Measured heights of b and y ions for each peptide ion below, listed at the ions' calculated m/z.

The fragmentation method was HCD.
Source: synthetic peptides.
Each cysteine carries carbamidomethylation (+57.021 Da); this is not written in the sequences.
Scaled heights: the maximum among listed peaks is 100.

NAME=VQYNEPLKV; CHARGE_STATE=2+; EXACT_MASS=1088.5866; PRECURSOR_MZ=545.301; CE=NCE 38
m/e	Abund (%)	label
118.086	12	y1
228.134	73	b2
246.181	100	y2
359.265	12	y3
391.198	5	b3
456.318	93	y4
486.761	8	b8++
585.361	11	y5
699.404	17	y6
862.467	49	y7
972.515	6	b8
990.525	8	y8
END

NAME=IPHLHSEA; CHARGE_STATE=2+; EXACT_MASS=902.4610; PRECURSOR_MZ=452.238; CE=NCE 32
m/e	Abund (%)	label
211.144	13	b2
219.098	4	y2
299.677	5	b5++
306.130	7	y3
343.193	7	b6++
347.169	39	y6++
348.203	15	b3
395.696	100	y7++
407.714	4	b7++
443.188	52	y4
461.287	4	b4
556.273	23	y5
598.346	3	b5
685.378	4	b6
693.331	44	y6
790.384	48	y7
END

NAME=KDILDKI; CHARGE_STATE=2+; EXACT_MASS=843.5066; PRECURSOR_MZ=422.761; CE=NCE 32
m/e	Abund (%)	label
132.102	54	y1
244.129	100	b2
260.197	65	y2
357.213	70	b3
375.224	51	y3
470.297	38	b4
488.308	41	y4
585.324	54	b5
601.392	24	y5
713.419	27	b6
716.419	46	y6
END

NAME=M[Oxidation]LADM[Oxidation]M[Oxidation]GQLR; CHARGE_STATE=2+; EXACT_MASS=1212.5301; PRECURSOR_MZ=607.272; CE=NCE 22
m/e	Abund (%)	label
175.119	35	y1
261.127	78	b2
288.203	30	y2
332.164	41	b3
447.191	19	b4
473.283	16	y4
477.213	18	y8++
533.755	13	y9++
594.226	6	b5
620.318	14	y5
741.262	7	b6
767.354	22	y6
882.381	68	y7
926.342	11	b8
953.418	100	y8
1039.426	17	b9
1066.502	6	y9
END

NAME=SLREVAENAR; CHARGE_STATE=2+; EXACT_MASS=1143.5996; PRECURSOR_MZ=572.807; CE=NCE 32
m/e	Abund (%)	label
175.119	100	y1
201.123	39	b2
246.156	15	y2
357.224	39	b3
360.199	65	y3
393.211	4	b7++
450.233	11	b8++
472.749	24	y8++
485.751	9	b9++
486.267	22	b4
489.242	17	y4
529.291	7	y9++
560.279	83	y5
585.336	24	b5
656.373	37	b6
659.347	63	y6
785.415	74	b7
788.390	96	y7
899.458	48	b8
970.495	37	b9
END

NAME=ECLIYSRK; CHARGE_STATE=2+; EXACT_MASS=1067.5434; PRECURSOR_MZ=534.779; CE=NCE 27
m/e	Abund (%)	label
147.113	3	y1
290.081	37	b2
303.214	3	y2
333.700	3	y5++
390.246	30	y3
403.165	26	b3
470.258	25	y7++
516.249	6	b4
553.309	100	y4
666.393	64	y5
779.477	56	y6
922.445	4	b7
END

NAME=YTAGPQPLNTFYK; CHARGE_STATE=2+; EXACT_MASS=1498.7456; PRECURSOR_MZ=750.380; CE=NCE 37
m/e	Abund (%)	label
147.113	14	y1
265.118	19	b2
310.176	23	y2
336.155	1	b3
393.177	4	b4
441.740	3	y7++
457.245	14	y3
554.295	3	y9++
558.292	16	y4
618.288	2	b6
672.335	21	y5
785.419	6	y6
882.472	100	y7
1010.531	2	y8
1107.583	8	y9
1164.605	8	y10
1235.642	5	y11
END

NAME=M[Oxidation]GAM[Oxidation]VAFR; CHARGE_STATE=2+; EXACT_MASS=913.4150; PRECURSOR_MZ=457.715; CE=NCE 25
m/e	Abund (%)	label
175.119	23	y1
205.064	47	b2
276.101	38	b3
320.168	15	y5++
322.187	32	y2
355.686	15	y6++
384.197	11	y7++
393.224	100	y3
423.137	16	b4
492.293	71	y4
522.205	9	b5
593.242	5	b6
639.328	84	y5
710.365	35	y6
740.311	1	b7
767.387	47	y7
END

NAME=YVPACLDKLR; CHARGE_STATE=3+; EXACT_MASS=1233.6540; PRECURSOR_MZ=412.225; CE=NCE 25
m/e	Abund (%)	label
175.119	2	y1
263.139	8	b2
288.203	4	y2
402.723	5	y6++
416.298	4	y3
438.242	8	y7++
486.768	100	y8++
531.325	4	y4
536.303	2	y9++
644.409	5	y5
804.440	9	y6
875.477	6	y7
END